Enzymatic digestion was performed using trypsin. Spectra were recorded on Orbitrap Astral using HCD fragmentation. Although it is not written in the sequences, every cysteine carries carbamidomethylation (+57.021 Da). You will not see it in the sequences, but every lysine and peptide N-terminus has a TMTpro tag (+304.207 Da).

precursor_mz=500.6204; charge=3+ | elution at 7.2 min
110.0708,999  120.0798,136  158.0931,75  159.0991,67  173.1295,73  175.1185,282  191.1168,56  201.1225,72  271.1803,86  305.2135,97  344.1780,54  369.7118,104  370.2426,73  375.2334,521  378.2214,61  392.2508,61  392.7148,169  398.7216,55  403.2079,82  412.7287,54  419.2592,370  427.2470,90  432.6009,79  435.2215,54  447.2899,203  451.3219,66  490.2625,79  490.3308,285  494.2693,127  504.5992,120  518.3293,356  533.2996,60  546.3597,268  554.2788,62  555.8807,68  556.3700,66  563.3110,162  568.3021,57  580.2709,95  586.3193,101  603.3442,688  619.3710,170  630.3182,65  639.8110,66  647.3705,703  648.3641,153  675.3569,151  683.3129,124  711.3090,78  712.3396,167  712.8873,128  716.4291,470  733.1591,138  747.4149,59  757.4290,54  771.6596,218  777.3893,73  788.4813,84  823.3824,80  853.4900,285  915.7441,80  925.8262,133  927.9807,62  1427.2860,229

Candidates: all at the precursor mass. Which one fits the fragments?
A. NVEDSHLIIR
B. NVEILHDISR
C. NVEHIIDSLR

C: NVEHIIDSLR. Ion matches (b and y): 6 for A, 9 for B and 12 for C.

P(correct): 99%
Fragment matches:
y1: 175.1185
y3: 375.2334
y4: 490.2625
y5: 603.3442
y6: 716.4291
y7: 853.4900
y7^2+: 427.2470
b1: 419.2592
b2: 518.3293
b3: 647.3705
b4^2+: 392.7148
b7^2+: 563.3110
y1-NH3: 158.0931
y2-NH3: 271.1803
y5-NH3: 586.3193
a2: 490.3308
a3: 619.3710
internal SL-CO: 173.1295
internal SL: 201.1225
Imm-H: 110.0708
whole tag: 305.2135
Probable second peptide in the scan: AAVLEAM[Oxidation]TAFR/3 at m/z 500.61, with b2 447.2899, y4 494.2693, b3 546.3597, y6 712.3396, b5 788.4813